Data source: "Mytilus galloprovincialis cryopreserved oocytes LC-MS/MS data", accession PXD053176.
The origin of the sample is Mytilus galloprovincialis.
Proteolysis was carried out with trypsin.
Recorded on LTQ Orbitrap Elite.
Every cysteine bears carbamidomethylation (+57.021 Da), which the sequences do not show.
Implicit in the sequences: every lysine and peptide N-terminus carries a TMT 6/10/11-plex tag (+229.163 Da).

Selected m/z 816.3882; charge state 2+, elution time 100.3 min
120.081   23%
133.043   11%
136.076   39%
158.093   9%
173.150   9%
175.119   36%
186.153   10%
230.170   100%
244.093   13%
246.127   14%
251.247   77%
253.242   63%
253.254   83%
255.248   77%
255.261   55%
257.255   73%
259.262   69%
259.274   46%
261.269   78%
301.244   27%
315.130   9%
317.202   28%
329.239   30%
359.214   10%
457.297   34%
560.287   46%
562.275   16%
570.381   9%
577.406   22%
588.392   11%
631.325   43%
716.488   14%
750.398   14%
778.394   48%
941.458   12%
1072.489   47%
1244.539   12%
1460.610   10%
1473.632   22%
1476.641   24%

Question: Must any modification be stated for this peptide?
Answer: The answer is no.

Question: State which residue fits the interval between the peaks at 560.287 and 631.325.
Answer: Gap 71.038: alanine (A), residue mass 71.037.

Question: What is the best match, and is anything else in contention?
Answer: SAGDAFYENCIR (near certain)

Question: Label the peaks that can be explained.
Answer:
ion	m/z
y_1 +R	175.119
y_4 +NCI	562.275
y_8	1072.489
y_10 +GD	1244.539
b_1 +S	317.202
b_4 +AGD	560.287
b_5 +A	631.325
b_6 +F	778.394
b_7 +Y	941.458
y_1-NH3	158.093
a_6	750.398
internal AGD	244.093
internal AGDA	315.130
imm(F)	120.081
imm(C(cam))	133.043
imm(Y)	136.076
tag ion	230.170

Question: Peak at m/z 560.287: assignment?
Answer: At m/z 560.287: b_4, corresponding to the first 4 residues (SAGD), charge 1+.

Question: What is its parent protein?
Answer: Aubergine (MGAL_10B073040, A0A8B6G8F3), residues 300 to 311; the same sequence is also encoded elsewhere (other genes: 1).

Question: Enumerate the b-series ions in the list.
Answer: b1, b4, b5, b6 and b7.